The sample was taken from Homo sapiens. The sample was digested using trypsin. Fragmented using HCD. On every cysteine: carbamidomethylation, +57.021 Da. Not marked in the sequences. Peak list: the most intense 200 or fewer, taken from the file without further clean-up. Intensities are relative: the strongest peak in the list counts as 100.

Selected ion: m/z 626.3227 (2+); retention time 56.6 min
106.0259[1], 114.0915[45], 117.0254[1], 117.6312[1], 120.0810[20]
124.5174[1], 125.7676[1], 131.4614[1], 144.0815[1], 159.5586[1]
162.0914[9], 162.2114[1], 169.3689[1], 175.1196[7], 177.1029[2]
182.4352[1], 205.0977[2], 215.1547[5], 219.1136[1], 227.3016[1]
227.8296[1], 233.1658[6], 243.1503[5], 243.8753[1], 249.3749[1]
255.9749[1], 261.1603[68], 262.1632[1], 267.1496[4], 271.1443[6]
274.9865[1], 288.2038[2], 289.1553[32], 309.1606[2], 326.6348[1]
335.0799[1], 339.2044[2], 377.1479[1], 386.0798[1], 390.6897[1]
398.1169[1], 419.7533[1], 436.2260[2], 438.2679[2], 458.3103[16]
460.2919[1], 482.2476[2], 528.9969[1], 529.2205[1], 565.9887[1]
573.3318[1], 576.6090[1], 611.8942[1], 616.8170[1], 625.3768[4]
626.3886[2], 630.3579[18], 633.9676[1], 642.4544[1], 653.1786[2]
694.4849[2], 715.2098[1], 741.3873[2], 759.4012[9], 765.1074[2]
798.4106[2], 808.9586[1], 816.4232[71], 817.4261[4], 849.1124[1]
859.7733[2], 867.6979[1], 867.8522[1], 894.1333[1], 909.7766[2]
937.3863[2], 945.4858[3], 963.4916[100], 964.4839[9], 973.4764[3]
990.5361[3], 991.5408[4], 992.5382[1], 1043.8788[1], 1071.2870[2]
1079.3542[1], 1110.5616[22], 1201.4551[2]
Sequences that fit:
#1 [+42.0106]-VFFGEGDGIIR: 0.99
Modifications: acetylation on the N-terminus
Precursor error: +1.0 ppm
Matched intensity: 78%
Protein: Aldehyde oxidase (AOX1, Q06278)
Species: Homo sapiens
Residues the ladder does not order: G8-I9
Explained peaks:
| m/z | ion |
|---|---|
| 114.09 | a1 |
| 120.08 | Imm-F |
| 175.12 | y1 |
| 177.10 | internal-FG-CO |
| 205.10 | internal-FG |
| 261.16 | a2 |
| 262.16 | a2 13C |
| 271.14 | b2-H2O |
| 288.20 | y2 |
| 289.16 | b2 |
| 436.23 | b3 |
| 458.31 | y4 |
| 482.25 | y9++ |
| 573.33 | y5 |
| 630.36 | y6 |
| 741.39 | y7-H2O |
| 759.40 | y7 |
| 798.41 | y8-H2O |
| 816.42 | y8 |
| 817.43 | y8 13C |
| 945.49 | y9-H2O |
| 963.49 | y9 |
| 1110.56 | y10 |